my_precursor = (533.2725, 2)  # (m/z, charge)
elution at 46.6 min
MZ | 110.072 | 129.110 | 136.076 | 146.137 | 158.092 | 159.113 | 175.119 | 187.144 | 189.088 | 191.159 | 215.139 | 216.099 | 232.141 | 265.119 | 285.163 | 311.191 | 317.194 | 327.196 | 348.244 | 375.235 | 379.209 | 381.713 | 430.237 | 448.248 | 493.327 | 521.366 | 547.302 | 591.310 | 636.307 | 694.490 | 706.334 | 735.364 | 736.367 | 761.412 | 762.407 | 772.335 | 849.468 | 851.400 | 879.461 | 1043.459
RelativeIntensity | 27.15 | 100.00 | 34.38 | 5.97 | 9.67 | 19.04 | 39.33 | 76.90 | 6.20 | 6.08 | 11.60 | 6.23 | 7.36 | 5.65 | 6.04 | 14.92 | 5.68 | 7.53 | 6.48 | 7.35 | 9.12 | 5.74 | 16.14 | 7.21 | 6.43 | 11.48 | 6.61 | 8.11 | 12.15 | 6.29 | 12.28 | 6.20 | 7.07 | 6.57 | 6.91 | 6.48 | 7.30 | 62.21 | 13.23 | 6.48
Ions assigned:
  158.092 y1-NH3
  175.119 y1
  187.144 a2
  215.139 b2
  232.141 y2
  379.209 y3
  636.307 y5
  851.400 y7
Leading candidate: TISQQEFGR
Chance of being right: 98%
Alternative assignments: none
Precursor mass error: +5.0 ppm; Intensity explained: 36%; Protein match: 26S proteasome non-ATPase regulatory subunit 4 (PSMD4, P55036); Residues: 264-272; Species: Homo sapiens; Neutral mass: 1064.530 Da; Cleavage: one end was not made by the enzyme; Order not shown by the fragments: T1-I2, S3-Q4, Q5-E6

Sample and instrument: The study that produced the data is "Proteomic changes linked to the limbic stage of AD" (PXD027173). Taxonomy: Homo sapiens. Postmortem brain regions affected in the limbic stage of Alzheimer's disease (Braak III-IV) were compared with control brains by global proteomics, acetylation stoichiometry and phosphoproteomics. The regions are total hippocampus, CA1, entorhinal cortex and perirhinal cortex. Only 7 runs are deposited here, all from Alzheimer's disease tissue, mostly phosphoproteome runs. Recorded for this sample: material: brain tissue, entorhinal cortex; clinical group: Alzheimer's disease (Braak stage III-IV); extract: NAS-d3 chemical acetylation, unenriched peptides (global proteome and acetylome). Proteolytic enzyme: trypsin. Instrument = Q Exactive HF; fragmentation = HCD.